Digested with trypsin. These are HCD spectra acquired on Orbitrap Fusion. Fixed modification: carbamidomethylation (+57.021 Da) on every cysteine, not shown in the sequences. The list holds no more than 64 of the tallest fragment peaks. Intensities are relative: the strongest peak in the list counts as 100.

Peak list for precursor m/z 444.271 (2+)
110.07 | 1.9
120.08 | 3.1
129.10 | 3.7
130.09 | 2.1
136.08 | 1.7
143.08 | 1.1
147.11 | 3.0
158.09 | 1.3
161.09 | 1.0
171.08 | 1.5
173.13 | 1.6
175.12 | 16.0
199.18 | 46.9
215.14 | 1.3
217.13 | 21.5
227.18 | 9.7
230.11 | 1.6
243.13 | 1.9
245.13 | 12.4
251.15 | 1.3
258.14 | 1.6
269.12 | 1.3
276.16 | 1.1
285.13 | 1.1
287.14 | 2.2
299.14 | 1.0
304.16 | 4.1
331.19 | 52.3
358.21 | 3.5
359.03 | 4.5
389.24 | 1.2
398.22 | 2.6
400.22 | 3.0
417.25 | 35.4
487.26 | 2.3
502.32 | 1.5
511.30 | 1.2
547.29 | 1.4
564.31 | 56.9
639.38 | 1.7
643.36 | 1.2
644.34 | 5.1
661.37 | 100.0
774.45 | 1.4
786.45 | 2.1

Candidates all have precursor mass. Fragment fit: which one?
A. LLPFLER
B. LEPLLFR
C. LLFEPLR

The answer is A. Matches (b and y ions) = 8 for A, 3 for B and 5 for C.

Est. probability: 0.99
Interpreted peaks: 120.08: F immonium, 158.09: y1-NH3+, 175.12: y1+, 199.18: a2+, 215.14: int. LE-CO, 217.13: int. PF-CO, 227.18: b2+, 243.13: int. LE, 245.13: int. PF, 287.14: y2-NH3+, 304.16: y2+, 331.19: y5++, 358.21: int. LPF, 400.22: y3-NH3+, 417.25: y3+, 487.26: int. PFLE, 547.29: y4-NH3+, 564.31: y4+, 643.36: y5-H2O+, 644.34: y5-NH3+, 661.37: y5+, 774.45: y6+
Looks chimeric with: ISTQLFHLLEK (3+, m/z 443.59): 147.11: y1+, 276.16: y2+, 389.24: y3+, 502.32: y4+, 639.38: y5+, 786.45: y6+